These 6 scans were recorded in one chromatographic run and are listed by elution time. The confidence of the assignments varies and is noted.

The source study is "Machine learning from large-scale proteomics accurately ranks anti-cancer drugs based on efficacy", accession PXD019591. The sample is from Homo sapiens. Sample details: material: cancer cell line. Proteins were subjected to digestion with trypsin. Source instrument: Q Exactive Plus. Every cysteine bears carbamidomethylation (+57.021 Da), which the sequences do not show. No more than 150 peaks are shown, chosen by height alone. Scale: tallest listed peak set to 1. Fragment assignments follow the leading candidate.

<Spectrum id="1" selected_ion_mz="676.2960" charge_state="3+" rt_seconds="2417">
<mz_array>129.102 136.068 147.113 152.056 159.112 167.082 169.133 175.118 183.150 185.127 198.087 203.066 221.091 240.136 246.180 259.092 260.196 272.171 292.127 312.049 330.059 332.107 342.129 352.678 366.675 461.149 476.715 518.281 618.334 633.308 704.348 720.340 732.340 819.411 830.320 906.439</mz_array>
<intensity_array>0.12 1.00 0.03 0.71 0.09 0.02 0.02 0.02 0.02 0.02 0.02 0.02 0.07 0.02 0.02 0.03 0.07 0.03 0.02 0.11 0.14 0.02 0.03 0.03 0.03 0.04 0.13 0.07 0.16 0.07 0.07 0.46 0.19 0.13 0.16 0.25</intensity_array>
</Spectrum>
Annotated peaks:
y1-H2O: 129.10
y1: 147.11
b2-H3PO4: 198.09
y2: 260.20
int(GAY): 292.13
int(SDE): 332.11
b7-H3PO4(2+): 366.68
int(SDEE): 461.15
b9-H3PO4(2+): 476.72
y4: 518.28
y5: 633.31
y6: 720.34
b7-H3PO4: 732.34
y7: 819.41
b7: 830.32
y8: 906.44
First choice: S(+79.97)QRYSGAYGASVSDEELK
Conf.: tentative
Alternatives: SQRYS(+79.97)GAYGASVSDEELK - tentative
From protein: MICOS complex subunit MIC19 (CHCHD3, Q9NX63)
Neutral mass: 2025.866 Da

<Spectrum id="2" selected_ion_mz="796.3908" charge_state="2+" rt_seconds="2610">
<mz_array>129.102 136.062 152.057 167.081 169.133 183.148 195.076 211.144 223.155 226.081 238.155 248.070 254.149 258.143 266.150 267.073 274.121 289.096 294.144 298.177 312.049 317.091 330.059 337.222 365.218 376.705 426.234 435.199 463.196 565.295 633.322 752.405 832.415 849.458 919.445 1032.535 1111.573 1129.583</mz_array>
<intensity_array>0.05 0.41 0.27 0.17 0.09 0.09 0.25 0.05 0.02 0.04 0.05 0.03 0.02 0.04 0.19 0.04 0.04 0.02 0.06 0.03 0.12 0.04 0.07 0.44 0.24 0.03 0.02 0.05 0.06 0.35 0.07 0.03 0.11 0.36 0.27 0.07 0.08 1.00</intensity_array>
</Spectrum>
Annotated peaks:
y1-H2O: 129.10
int(PL-CO): 183.15
int(PL): 211.14
y2-NH3: 258.14
b3-H3PO4: 266.15
b2: 267.07
int(PLS): 298.18
b4-H3PO4: 365.22
int(PLSGA): 426.23
a4: 435.20
b4: 463.20
y12(2+): 565.30
y6: 633.32
y9: 832.42
y10: 919.45
y11: 1032.54
y12-H2O: 1111.57
y12: 1129.58
First choice: VS(+79.97)PVPLSGAAAGTEQK
Conf.: fairly confident
Alternatives: none
Cleavages seen: 6 of 15
From protein: Zinc finger protein 462 (ZNF462, Q96JM2)
Neutral mass: 1590.767 Da

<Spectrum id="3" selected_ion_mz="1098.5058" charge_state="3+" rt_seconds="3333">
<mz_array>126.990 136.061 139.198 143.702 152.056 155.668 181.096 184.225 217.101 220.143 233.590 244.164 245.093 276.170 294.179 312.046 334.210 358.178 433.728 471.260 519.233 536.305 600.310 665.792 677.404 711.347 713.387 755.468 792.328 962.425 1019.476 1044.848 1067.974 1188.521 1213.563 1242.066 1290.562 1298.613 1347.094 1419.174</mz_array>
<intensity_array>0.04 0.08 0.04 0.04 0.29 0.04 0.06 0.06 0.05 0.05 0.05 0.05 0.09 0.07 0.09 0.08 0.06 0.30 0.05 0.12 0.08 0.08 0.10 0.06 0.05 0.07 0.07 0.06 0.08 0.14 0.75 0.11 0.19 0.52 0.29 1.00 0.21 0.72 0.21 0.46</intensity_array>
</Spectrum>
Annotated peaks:
b2-CH4SO: 181.10
a2: 217.10
b2: 245.09
b3-CH4SO: 294.18
b3: 358.18
b4: 471.26
y4: 519.23
b5-CH4SO: 536.31
b5: 600.31
b6: 713.39
y7: 792.33
y9: 962.43
y19-H3PO4(2+): 1019.48
y11: 1188.52
y23-H3PO4(2+): 1213.56
y24-H3PO4(2+): 1242.07
y25-H3PO4(2+): 1298.61
b27-H3PO4(2+): 1419.17
First choice: M(+15.99)PLLELGGETTPPLSTERS(+79.97)PEAVGSECPSR
Conf.: leaning
Alternatives: M(+15.99)PLLELGGETTPPLS(+79.97)TERSPEAVGSECPSR - doubtful; M(+15.99)PLLELGGETTPPLST(+79.97)ERSPEAVGSECPSR - doubtful
From protein: Beta/gamma crystallin domain-containing protein 1 (CRYBG1, Q9Y4K1)
Neutral mass: 3292.496 Da

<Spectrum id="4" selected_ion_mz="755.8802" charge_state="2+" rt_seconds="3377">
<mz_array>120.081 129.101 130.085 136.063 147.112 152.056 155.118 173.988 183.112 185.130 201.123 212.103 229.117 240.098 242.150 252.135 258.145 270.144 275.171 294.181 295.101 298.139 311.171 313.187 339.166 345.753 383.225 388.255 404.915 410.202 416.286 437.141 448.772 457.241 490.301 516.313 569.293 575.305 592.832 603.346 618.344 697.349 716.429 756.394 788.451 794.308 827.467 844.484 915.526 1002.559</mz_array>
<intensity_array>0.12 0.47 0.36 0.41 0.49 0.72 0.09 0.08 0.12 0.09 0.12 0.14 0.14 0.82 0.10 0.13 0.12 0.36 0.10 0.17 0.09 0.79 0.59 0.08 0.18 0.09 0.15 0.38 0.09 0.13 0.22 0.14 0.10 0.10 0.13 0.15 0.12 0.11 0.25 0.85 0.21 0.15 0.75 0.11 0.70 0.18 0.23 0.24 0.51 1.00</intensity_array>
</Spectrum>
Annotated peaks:
y1-H2O: 129.10
y1-NH3: 130.09
y1: 147.11
a2: 201.12
b2: 229.12
int(QL): 242.15
y2-NH3: 258.15
y2: 275.17
b3-H3PO4: 298.14
int(AQL): 313.19
y3: 388.26
int(QLSQ): 457.24
y4: 516.31
b6-H3PO4: 569.29
y11-H3PO4(2+): 592.83
y5: 603.35
b7-H3PO4: 697.35
y6: 716.43
y7-NH3: 827.47
y7: 844.48
y8: 915.53
y9: 1002.56
First choice: IDS(+79.97)LSAQLSQLQK
Conf.: confident
Alternatives: none
Cleavages seen: 10 of 12
From protein: Prelamin-A/C (LMNA, P02545)
Neutral mass: 1509.746 Da

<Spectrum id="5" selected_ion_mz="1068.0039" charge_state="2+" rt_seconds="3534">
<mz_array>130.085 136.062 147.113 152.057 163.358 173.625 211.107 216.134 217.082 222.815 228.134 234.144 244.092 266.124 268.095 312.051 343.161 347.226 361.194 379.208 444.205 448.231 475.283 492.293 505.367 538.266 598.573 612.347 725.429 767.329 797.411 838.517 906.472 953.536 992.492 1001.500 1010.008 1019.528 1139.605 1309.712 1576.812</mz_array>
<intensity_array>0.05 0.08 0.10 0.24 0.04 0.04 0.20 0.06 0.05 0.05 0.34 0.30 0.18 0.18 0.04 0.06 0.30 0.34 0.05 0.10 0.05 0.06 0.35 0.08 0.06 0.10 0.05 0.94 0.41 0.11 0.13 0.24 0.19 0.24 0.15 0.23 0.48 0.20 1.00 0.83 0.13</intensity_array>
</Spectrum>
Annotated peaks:
y1-NH3: 130.09
y1: 147.11
b2-NH3: 211.11
y2-H2O: 216.13
int(DT): 217.08
b2: 228.13
y2: 234.14
int(QD): 244.09
int(HQ): 266.12
b3: 343.16
y3: 347.23
int(IHQ): 379.21
b4: 444.21
y4: 475.28
int(IIHQ): 492.29
y5: 612.35
y6: 725.43
y15-H3PO4(2+): 797.41
y7: 838.52
y8: 953.54
y10: 1139.61
y12: 1309.71
First choice: VQDTS(+79.97)NTGLGEDIIHQLSK
Conf.: leaning
Alternatives: VQDTSNT(+79.97)GLGEDIIHQLSK - doubtful
From protein: WD repeat-containing protein 75 (WDR75, Q8IWA0)
Neutral mass: 2133.993 Da

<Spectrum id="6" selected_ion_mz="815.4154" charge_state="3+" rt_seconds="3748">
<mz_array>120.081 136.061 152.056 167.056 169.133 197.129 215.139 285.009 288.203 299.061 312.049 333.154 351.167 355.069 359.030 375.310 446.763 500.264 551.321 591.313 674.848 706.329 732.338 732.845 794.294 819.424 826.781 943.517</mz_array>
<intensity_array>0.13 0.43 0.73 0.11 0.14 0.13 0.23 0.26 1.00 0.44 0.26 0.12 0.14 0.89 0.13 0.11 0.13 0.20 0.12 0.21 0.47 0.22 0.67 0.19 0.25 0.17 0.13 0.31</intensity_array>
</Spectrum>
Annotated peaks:
y2: 288.20
b5: 500.26
y5: 591.31
y6: 706.33
y13(2+): 732.34
y13(2+) M+1: 732.85
y7: 819.42
First choice: TPTISPVITAPPSS(+79.97)PVLDTSDIR
Conf.: leaning
Alternatives: TPTISPVITAPPS(+79.97)SPVLDTSDIR - doubtful
From protein: Protein bicaudal D homolog 1 (BICD1, Q96G01)
Neutral mass: 2443.224 Da